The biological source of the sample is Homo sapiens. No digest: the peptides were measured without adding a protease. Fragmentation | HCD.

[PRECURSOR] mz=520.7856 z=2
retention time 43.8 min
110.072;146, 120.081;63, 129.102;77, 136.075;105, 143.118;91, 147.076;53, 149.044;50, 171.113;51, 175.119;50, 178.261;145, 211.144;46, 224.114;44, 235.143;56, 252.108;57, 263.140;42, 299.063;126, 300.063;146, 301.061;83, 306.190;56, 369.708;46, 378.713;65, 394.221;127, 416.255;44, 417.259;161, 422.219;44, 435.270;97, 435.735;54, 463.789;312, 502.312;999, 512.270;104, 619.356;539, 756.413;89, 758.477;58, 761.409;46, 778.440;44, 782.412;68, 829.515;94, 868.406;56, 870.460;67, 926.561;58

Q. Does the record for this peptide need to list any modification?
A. No modifications to list.

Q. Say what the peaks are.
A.
m/z 175.119: y1
m/z 619.356: y5
m/z 756.413: y6
m/z 378.713: y6++
m/z 870.460: y7
m/z 435.735: y7++
m/z 171.113: b2
m/z 422.219: b4
m/z 369.708: y6-H2O++
m/z 761.409: b7-H2O
m/z 143.118: a2
m/z 394.221: a4
m/z 512.270: precursor-NH3++
m/z 110.072: H immonium
m/z 120.081: F immonium

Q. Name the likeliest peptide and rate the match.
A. GINHPIFSR
ID confidence: 0.99

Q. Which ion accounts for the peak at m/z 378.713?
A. The signal at m/z 378.713 is annotated y6++: the last 6 residues (HPIFSR), charge 2+.

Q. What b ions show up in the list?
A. b2 and b4.

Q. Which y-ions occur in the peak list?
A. y1, y5, y6 and y7.